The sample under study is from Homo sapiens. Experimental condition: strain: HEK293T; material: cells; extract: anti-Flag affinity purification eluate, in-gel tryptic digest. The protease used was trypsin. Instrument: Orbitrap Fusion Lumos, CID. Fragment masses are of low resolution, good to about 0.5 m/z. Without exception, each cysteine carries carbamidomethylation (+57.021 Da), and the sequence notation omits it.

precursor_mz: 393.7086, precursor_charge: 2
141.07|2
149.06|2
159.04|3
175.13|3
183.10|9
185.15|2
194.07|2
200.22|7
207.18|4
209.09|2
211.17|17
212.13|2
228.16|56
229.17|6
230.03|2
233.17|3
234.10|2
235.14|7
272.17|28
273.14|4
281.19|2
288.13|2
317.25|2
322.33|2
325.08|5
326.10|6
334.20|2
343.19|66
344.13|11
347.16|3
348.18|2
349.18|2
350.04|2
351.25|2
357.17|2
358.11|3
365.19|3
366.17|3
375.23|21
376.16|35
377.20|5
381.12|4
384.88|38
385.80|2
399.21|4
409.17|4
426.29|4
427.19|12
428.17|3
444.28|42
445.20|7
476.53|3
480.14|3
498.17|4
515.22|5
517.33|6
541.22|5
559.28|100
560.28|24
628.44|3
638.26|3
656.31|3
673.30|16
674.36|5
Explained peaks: 559.28 [y5], 343.19 [y3 or b3], 228.16 [b2], 444.28 [y4], 384.88 [prec-H2O^2], 272.17 [y2], 560.28 [y5 M+1], 211.17 [b2-NH3], 673.30 [y6], 427.19 [b4-NH3 or y4-NH3], 200.22 [a2], 445.20 [y4 M+1], 515.22 [b5], 674.36 [y6 M+1], 498.17 [b5-NH3], 175.13 [y1], 656.31 [y6-NH3]
Candidate sequences: {"LNDTAPR": "confident"}
Modified residues: none; Monoisotopic mass: 785.4032 Da; Mass error: -0.7 ppm; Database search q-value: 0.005; Taxon: Homo sapiens; Measured neutral mass: 785.403 Da